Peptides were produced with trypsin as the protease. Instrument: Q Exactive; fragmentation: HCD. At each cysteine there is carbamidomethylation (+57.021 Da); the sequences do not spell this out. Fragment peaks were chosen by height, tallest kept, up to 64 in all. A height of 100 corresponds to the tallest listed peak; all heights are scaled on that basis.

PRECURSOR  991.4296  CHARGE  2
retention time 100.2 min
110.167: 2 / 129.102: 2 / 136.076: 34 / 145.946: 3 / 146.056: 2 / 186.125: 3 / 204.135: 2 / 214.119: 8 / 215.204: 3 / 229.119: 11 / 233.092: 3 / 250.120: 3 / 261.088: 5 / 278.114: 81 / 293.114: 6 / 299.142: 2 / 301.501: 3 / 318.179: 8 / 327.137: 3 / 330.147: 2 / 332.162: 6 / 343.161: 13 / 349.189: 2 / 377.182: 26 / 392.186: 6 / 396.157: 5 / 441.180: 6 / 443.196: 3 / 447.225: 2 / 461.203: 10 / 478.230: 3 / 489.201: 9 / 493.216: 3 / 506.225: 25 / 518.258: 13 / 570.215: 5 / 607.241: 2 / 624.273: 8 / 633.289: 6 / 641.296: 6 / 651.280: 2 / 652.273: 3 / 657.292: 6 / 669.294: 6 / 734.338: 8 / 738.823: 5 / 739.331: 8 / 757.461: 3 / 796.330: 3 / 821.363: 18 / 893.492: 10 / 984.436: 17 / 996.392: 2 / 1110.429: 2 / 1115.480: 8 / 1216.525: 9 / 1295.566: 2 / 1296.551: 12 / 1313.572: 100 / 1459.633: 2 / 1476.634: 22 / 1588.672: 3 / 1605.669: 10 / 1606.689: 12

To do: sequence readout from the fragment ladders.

The 2+ precursor at m/z 991.4296 corresponds to a neutral mass of 1980.845 Da.

y series | from C-terminus | start H2O + H+ (19.018):
y2 204.135: +185.117 = possibly G + K
y3 318.179: +114.044 = N
y4 447.225: +129.046 = E
y5 518.258: +71.033 = A
y6 633.289: +115.031 = D
y7 734.338: +101.049 = T
y8 821.363: +87.025 = S
y9 984.436: +163.073 = Y
y10 1115.480: +131.044 = M
y11 1216.525: +101.045 = T
y12 1313.572: +97.047 = P
y13 1476.634: +163.062 = Y
y14 1605.669: +129.035 = E
Going from the last y ion to the whole peptide (MH+): 376.18 = residues not identified by this step

Stepping through the b ions from the N-terminus, beginning from a proton (1.007):
b2 278.114: +277.107 = possibly N + Y
b3 377.182: +99.068 = V
b4 506.225: +129.043 = E
b5 669.294: +163.069 = Y

From these steps alone: [277.107 Da]VEYPTMYSTDAEN[185.117 Da].

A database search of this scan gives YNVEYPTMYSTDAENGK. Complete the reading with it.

YN weighs 277.106, for the gap of 277.107.
GK weighs 185.116, for the gap of 185.117.
Whole peptide: calculated 1980.841 Da, measured 1980.845.

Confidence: confident, 99%
Fragment matches: 204.135: y2 | 318.179: y3 | 447.225: y4 | 518.258: y5 | 633.289: y6 | 734.338: y7 | 821.363: y8 | 984.436: y9 | 1115.480: y10 | 1216.525: y11 | 1313.572: y12 | 657.292: y12++ | 1476.634: y13 | 738.823: y13++ | 1605.669: y14 | 278.114: b2 | 377.182: b3 | 506.225: b4 | 669.294: b5 | 129.102: y1-H2O | 186.125: y2-H2O | 1295.566: y12-H2O | 1296.551: y12-NH3 | 1459.633: y13-NH3 | 1588.672: y14-NH3 | 261.088: b2-NH3 | 489.201: b4-NH3 | 651.280: b5-H2O | 652.273: b5-NH3 | 250.120: a2 | 349.189: a3 | 478.230: a4 | 641.296: a5 | 214.119: internal-NV | 229.119: internal-VE | 293.114: internal-EY | 330.147: internal-PTM | 343.161: internal-NVE | 392.186: internal-VEY | 493.216: internal-YPTM | 136.076: imm(Y) | 739.331: y13++ M+1